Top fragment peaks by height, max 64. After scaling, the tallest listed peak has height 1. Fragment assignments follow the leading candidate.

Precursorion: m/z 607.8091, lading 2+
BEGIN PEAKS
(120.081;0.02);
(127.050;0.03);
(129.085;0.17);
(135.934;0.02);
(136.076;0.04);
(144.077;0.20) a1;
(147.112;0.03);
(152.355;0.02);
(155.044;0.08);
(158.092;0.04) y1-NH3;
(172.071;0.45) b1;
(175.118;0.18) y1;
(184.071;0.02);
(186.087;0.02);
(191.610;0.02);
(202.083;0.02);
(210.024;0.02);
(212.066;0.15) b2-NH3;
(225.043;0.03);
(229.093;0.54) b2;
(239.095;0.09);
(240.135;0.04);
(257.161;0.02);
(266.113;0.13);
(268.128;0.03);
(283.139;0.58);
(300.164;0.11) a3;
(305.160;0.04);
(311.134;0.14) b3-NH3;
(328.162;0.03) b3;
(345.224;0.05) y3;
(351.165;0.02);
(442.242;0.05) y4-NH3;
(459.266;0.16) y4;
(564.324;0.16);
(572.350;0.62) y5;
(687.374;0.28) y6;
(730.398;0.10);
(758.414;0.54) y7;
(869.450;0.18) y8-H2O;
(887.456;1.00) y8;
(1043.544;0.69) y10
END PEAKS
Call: [Carbamyl]-QGVEADINGLR, probability 80%
Measured neutral mass: 1213.604 Da

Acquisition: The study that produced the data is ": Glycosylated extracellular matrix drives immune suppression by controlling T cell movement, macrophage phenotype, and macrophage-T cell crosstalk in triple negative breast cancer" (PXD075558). The material is from Homo sapiens. The digesting enzyme was trypsin. The spectra were recorded on Q Exactive.